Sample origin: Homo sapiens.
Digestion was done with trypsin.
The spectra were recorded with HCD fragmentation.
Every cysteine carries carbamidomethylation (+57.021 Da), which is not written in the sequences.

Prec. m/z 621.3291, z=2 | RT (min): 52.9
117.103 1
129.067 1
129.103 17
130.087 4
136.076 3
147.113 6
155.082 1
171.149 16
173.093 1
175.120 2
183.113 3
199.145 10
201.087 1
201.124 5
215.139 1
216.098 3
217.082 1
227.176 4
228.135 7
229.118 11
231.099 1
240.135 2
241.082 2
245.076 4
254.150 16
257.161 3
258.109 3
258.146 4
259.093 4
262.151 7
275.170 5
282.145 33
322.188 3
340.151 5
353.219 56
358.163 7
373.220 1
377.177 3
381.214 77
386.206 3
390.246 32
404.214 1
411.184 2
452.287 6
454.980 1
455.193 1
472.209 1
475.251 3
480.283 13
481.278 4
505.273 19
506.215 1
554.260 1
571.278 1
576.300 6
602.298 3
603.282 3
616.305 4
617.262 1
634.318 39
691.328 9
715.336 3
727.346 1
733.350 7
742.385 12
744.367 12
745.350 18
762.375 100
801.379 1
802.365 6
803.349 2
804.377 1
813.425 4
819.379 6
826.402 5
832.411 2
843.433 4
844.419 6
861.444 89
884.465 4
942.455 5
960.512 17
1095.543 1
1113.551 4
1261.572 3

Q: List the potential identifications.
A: (pyro)-QAVVVQEDSRK, very high, 99%

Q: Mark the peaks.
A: y1-H2O at 129.10; y1-NH3 at 130.09; y1 at 147.11; a2 at 155.08; VV-CO internal at 171.15; VV internal at 199.15; ED-CO internal at 217.08; VQ internal at 228.14; ED internal at 245.08; a3 at 254.15; QE internal at 258.11; b3 at 282.15; a4 at 353.22; y3-NH3 at 373.22; b4 at 381.21; y3 at 390.25; a5 at 452.29; b5 at 480.28; y4 at 505.27; y5-H2O at 616.31; y5 at 634.32; y6-H2O at 744.37; y6-NH3 at 745.35; y6 at 762.38; y7-H2O at 843.43; y7-NH3 at 844.42; y7 at 861.44; y8 at 960.51; b10 at 1095.54
Looks chimeric with: IDEIKNDNVQDTAEQK, charge 3, m/z 620.64; its peaks: b2 at 229.12; y2 at 275.17; b3 at 358.16; y3 at 404.21; y4 at 475.25; y5 at 576.30; y6 at 691.33; b8 at 942.46; y11 at 1261.57